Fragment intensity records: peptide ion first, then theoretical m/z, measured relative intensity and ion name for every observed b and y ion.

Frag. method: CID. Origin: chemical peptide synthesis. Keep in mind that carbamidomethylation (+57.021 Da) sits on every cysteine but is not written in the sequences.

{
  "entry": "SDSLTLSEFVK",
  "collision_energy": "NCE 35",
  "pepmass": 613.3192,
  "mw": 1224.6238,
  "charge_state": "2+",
  "mz": [203.066,246.181,290.098,305.166,393.250,403.182,412.232,504.230,512.290,522.292,569.803,609.324,617.314,704.346,722.408,823.456,833.389,936.540,980.457,1023.572,1079.526,1138.599],
  "I": [7,5,10,1,18,10,1,20,5,23,1,3,1,9,53,100,3,12,3,25,16,1],
  "ann": ["b2","y2","b3","y5 2+","y3","b4","y7 2+","b5","y9 2+","y4","y10 2+","y5","b6","b7","y6","y7","b8","y8","b9","y9","b10","y10"]
}

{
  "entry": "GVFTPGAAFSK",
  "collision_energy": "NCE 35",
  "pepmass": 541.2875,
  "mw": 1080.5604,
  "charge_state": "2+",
  "mz": [147.113,262.147,290.658,389.708,405.213,452.250,463.243,502.266,512.777,523.287,559.287,580.309,630.325,677.362,701.362,778.409,848.430,925.478,935.462,1024.546],
  "I": [1,1,1,1,51,4,53,2,3,17,1,9,3,100,3,35,4,33,2,1],
  "ann": ["y1","y5 2+","y6 2+","y8 2+","b4","y4","y9 2+","b5","y10 2+","y5","b6","y6","b7","y7","b8","y8","b9","y9","b10","y10"]
}

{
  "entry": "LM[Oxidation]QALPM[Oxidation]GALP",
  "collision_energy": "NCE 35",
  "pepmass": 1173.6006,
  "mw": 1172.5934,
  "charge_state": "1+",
  "mz": [389.185,460.222,504.249,573.307,601.301,670.359,714.385,785.423,817.395,874.416,913.481,945.453,1058.537,1060.517],
  "I": [1,1,1,1,17,3,1,1,1,2,1,13,100,1],
  "ann": ["b3","b4","y5","b5","y6","b6","y7","y8","b7","b8","y9","b9","b10","y10"]
}